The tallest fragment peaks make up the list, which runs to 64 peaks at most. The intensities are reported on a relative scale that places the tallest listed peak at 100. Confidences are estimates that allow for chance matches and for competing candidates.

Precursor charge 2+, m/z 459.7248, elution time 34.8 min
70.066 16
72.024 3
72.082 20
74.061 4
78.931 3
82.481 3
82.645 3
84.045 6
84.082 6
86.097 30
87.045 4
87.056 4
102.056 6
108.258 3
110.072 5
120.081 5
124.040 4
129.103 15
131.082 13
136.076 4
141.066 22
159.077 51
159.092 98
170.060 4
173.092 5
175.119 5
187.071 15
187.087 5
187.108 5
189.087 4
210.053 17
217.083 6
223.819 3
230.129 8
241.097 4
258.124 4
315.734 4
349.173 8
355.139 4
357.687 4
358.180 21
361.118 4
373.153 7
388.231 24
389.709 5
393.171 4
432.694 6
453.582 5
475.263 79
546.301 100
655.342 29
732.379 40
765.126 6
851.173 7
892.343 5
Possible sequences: {"GEWASGGVR": "99%"}
PTMs: none; Elemental formula: C39H59N13O13; Precursor error: -0.5 ppm; Share of listed intensity explained: 64%; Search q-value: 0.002; Precursor neutral mass: 917.435 Da
What each peak is:
70.066 16 none
72.024 3 none
72.082 20 Imm-V
74.061 4 none
78.931 3 none
82.481 3 none
82.645 3 none
84.045 6 Imm-E-H2O
84.082 6 none
86.097 30 none
87.045 4 none
87.056 4 none
102.056 6 Imm-E
108.258 3 none
110.072 5 none
120.081 5 none
124.040 4 none
129.103 15 none
131.082 13 none
136.076 4 none
141.066 22 none
159.077 51 a2
159.092 98 Imm-W
170.060 4 none
173.092 5 none
175.119 5 y1
187.071 15 b2
187.087 5 none
187.108 5 none
189.087 4 none
210.053 17 none
217.083 6 none
223.819 3 none
230.129 8 internal WA-CO
241.097 4 none
258.124 4 internal WA
315.734 4 none
349.173 8 none
355.139 4 b3-H2O
357.687 4 y7-H2O^2
358.180 21 y7-NH3^2
361.118 4 none
373.153 7 b3
388.231 24 y4
389.709 5 none
393.171 4 none
432.694 6 none
453.582 5 none
475.263 79 y5
546.301 100 y6
655.342 29 none
732.379 40 y7
765.126 6 none
851.173 7 none
892.343 5 none

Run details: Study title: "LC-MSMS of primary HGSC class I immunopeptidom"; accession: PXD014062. The sample was taken from Homo sapiens. The sample: material: ovarian tumor tissue; clinical group: high-grade serous ovarian carcinoma; extract: MHC class I immunoprecipitated peptides (W6/32). Protease digestion: not performed. Run on Q Exactive HF.